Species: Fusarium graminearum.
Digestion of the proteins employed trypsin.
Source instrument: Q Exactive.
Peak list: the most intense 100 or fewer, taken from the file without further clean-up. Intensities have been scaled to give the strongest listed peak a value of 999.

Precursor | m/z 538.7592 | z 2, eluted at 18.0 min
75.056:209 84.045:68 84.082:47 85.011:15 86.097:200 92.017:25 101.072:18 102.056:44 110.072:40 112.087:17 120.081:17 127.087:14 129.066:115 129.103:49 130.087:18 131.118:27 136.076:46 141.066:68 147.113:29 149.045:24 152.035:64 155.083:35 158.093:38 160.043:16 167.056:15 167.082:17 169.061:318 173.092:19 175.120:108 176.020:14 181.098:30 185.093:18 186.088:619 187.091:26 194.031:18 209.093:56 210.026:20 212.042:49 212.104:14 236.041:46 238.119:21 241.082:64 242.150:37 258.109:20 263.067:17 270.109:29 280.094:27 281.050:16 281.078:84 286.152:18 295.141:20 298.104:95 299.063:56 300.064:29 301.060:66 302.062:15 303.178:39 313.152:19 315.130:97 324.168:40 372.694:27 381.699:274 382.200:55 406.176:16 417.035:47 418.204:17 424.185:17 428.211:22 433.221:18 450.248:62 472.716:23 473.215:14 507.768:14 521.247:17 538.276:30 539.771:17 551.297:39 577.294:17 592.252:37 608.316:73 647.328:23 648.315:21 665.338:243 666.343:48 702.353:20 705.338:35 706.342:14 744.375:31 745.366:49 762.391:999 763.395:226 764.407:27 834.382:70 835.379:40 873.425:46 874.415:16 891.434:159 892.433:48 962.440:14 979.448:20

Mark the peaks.
762.391	y7
186.088	b2
169.061	b2-NH3
381.699	y7++
665.338	y6
763.395	y7 isotope
891.434	y8
175.120	y1
315.130	b3
298.104	b3-NH3
608.316	y5
84.045	imm. E-H2O
450.248	y3
382.200	y7++ isotope
745.366	y7-NH3
892.433	y8 isotope
666.343	y6 isotope
873.425	y8-H2O
102.056	imm. E
324.168	y6-H2O++
551.297	y4
303.178	y2
158.093	a2
155.083	int(PG)
744.375	y7-H2O
372.694	y7-H2O++
187.091	b2 isotope
647.328	y6-H2O
648.315	y6-NH3
258.109	int(QE)
313.152	int(PGGT)
433.221	y3-NH3
101.072	imm. Q
286.152	y2-NH3
112.087	imm. R-NH3
120.081	imm. F
874.415	y8-NH3
127.087	int(PG-CO)
212.104	int(PGG)

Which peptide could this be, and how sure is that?
#1 GQEPGGTFQR 99%